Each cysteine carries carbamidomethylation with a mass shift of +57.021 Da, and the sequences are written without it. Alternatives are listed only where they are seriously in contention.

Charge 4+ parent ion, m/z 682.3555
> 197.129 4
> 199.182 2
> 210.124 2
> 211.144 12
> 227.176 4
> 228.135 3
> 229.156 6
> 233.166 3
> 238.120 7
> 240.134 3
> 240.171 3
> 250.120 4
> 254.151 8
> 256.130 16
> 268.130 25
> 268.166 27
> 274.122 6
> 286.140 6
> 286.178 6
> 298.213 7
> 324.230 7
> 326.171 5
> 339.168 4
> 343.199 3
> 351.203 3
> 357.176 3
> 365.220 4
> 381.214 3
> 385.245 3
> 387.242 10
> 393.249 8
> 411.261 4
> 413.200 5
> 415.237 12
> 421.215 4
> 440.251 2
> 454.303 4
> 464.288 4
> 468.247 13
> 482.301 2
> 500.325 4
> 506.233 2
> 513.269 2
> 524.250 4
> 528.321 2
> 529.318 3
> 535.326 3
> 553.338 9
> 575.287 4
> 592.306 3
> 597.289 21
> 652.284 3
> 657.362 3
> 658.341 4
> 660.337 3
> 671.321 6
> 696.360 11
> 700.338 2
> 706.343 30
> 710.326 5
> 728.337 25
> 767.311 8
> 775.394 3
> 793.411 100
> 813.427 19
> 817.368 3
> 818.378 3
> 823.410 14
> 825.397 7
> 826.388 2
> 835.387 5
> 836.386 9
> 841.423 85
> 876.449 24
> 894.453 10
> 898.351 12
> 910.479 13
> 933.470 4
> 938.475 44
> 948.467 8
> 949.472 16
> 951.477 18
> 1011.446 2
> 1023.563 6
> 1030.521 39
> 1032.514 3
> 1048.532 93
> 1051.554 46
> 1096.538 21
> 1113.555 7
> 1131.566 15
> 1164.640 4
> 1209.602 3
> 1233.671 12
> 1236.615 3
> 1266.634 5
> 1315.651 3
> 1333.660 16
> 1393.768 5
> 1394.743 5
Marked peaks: 381.214 [y3]; 468.247 [y4]; 597.289 [y5]; 696.360 [y6]; 793.411 [y7]; 894.453 [y8]; 951.477 [y9]; 1048.532 [y10]; 575.287 [y11++]; 1236.615 [y12]; 1333.660 [y13]; 524.250 [b5]; 671.321 [b6]; 728.337 [b7]; 841.423 [b8]; 421.215 [b8++]; 938.475 [b9]; 1051.554 [b10]; 1164.640 [b11]; 1393.768 [b14]; 775.394 [y7-H2O]; 876.449 [y8-H2O]; 933.470 [y9-H2O]; 1030.521 [y10-H2O]; 1131.566 [y11-H2O]; 1315.651 [y13-H2O]; 658.341 [y13-H2O++]; 506.233 [b5-H2O]; 710.326 [b7-H2O]; 823.410 [b8-H2O]; 1233.671 [b12-H2O]; 700.338 [a7]; 813.427 [a8]; 910.479 [a9]; 1023.563 [a10]; 197.129 [int PV]; 199.182 [int IL-CO]; 211.144 [int LP]; 227.176 [int IL]; 238.120 [int APS-H2O]; 240.134 [int AAP]; 256.130 [int APS]; 268.130 [int PST-H2O]; 268.166 [int GLP]; 286.140 [int PST]; 324.230 [int LPI]; 326.171 [int PVE]; 343.199 [int LSAA]; 357.176 [int APST]; 385.245 [int ILSA]; 411.261 [int PILS]; 415.237 [int FGLP]; 482.301 [int PILSA]; 553.338 [int PILSAA]
Sequence: LGHSEFGLPILSAAPSTPGTPVESSFK (confidence 0.99)
Modifications: none | Theoretical neutral mass: 2725.3963 Da | Error: -1.2 ppm | Bond coverage: 18 of 26 | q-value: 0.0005 | Protein: Biotin carboxylase (SMACR_09567, A0A8S8ZG96) | Residues: 1134-1160 | Protein's organism: Sordaria macrospora | Residues the ladder does not order: L1-E5, S12-A14, S25-K27

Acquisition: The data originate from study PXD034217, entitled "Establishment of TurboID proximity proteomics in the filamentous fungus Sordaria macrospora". The material is from Sordaria macrospora. Experimental condition: material: mycelium; medium: Sordaria Westergaard's medium with 50 nM biotin and 40 mg/L arginine; time: 4 days growth; treatment: biotin boost 10 µM, 30 min; extract: biotin affinity purification (Strep-Tactin). Enzyme: trypsin. Mass spectrometer: Q Exactive HF. Note that fragments of known charge are reported as if singly charged.